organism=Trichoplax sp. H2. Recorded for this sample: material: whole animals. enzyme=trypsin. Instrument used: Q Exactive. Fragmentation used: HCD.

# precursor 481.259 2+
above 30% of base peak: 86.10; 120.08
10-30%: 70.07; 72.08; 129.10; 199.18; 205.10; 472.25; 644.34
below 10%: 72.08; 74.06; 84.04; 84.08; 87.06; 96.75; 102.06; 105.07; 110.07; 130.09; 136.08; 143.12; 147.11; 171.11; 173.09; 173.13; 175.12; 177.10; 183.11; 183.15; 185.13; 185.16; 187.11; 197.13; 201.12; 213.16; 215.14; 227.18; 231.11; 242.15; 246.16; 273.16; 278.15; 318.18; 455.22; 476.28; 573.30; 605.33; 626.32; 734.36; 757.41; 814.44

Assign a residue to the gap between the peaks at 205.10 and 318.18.
Gap of 113.08 observed, consistent with residue mass 113.08 for leucine or isoleucine (L/I).

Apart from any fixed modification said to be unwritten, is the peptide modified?
Modifications to report: none.

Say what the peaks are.
175.12 y1; 246.16 y2; 472.25 y4; 573.30 y5; 644.34 y6; 757.41 y7; 814.44 y8; 205.10 b2; 318.18 b3; 455.22 y4-17; 278.15 y5-18^2; 626.32 y6-18; 177.10 a2; 143.12 internal GL-28; 171.11 internal GL; 173.09 internal AT; 185.13 internal LA; 242.15 internal GLA; 70.07 P immonium; 74.06 T immonium; 84.04 E-18 immonium; 86.10 L/I immonium; 102.06 E immonium; 120.08 F immonium

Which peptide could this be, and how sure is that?
FGLATPEAR
Certainty: almost certain

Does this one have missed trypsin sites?
None present.

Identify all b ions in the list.
b2 and b3.

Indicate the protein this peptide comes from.
coproporphyrinogen oxidase (TRIADDRAFT_25736, B3RYM5, Trichoplax adhaerens), residues 310 to 318.